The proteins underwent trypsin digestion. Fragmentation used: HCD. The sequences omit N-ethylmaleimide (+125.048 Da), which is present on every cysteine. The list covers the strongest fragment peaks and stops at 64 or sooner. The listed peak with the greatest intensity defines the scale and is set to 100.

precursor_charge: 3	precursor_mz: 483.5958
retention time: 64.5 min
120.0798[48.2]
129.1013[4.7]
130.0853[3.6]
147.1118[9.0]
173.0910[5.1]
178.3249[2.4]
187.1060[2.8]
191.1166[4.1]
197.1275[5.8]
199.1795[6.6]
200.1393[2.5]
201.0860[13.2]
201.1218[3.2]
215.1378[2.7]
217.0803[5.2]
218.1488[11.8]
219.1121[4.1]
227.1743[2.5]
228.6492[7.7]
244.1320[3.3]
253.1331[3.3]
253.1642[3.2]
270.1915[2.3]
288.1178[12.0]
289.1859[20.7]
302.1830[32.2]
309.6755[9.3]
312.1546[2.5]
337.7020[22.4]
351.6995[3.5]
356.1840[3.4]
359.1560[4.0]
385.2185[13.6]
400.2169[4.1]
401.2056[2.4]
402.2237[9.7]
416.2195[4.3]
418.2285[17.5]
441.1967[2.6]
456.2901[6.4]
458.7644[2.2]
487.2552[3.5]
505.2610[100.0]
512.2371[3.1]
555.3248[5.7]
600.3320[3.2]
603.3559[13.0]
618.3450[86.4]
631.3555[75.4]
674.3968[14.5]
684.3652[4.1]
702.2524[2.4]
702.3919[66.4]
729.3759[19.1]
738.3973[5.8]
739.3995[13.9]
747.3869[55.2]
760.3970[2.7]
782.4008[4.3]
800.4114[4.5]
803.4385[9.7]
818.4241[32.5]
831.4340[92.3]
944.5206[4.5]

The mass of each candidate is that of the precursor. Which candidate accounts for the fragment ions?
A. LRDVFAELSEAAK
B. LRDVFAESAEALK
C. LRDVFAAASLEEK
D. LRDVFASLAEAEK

It's A: LRDVFAELSEAAK.

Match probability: 99%
Annotated peaks: y1 at 147.1118; y2 at 218.1488; y3 at 289.1859; y4 at 418.2285; y5 at 505.2610; y5(2+) at 253.1331; y6 at 618.3450; y6(2+) at 309.6755; y7 at 747.3869; y8 at 818.4241; b2 at 270.1915; b3 at 385.2185; b5 at 631.3555; b6 at 702.3919; b6(2+) at 351.6995; b7 at 831.4340; b7(2+) at 416.2195; b8 at 944.5206; y1-H2O at 129.1013; y1-NH3 at 130.0853; y2-H2O at 200.1393; y2-NH3 at 201.1218; y4-H2O at 400.2169; y4-NH3 at 401.2056; y5-H2O at 487.2552; y5-H2O(2+) at 244.1320; y6-H2O at 600.3320; y7-H2O at 729.3759; y8-H2O at 800.4114; b2-NH3 at 253.1642; a5 at 603.3559; a6 at 674.3968; a7 at 803.4385; int. AE-CO at 173.0910; int. FA-CO at 191.1166; int. AE at 201.0860; int. SE at 217.0803; int. FA at 219.1121; int. SEA at 288.1178; int. SEAA at 359.1560; imm. F at 120.0798